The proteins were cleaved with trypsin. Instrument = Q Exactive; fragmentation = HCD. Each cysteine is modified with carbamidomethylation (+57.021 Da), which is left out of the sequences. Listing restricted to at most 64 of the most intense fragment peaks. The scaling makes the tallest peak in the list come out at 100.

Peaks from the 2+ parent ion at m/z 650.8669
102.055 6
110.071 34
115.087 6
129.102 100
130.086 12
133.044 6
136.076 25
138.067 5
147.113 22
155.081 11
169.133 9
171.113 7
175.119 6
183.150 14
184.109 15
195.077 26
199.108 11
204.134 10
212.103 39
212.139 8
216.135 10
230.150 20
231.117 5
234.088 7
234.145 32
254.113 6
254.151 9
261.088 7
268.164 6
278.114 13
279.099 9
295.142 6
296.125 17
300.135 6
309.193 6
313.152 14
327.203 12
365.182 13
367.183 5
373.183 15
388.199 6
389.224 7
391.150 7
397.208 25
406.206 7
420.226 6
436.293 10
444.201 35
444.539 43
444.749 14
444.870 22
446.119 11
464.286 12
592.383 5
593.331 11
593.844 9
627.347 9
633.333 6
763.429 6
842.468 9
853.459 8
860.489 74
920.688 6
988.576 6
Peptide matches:
1. NPTKPIGPVYSK (0.99)
Elemental formula: C60H97N15O17 | Mass error: +0.4 ppm | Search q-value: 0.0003 | Neutral mass: 1299.719 Da | Residues whose order the peaks leave open: I6-G7, P8-V9
Peak identities: 129.102 (y1-H2O), 130.086 (y1-NH3), 136.076 (immonium Y), 147.113 (y1), 184.109 (a2), 195.077 (b2-NH3), 212.103 (b2), 216.135 (y2-H2O), 234.145 (y2), 254.151 (internal GPV), 268.164 (internal PIG), 295.142 (b3-H2O), 296.125 (b3-NH3), 309.193 (internal PTK-H2O), 313.152 (b3), 327.203 (internal PTK), 397.208 (y3), 464.286 (internal PIGPV), 593.331 (y5), 593.844 (y11²⁺), 627.347 (internal PIGPVY), 763.429 (y7), 842.468 (y8-H2O), 860.489 (y8), 988.576 (y9)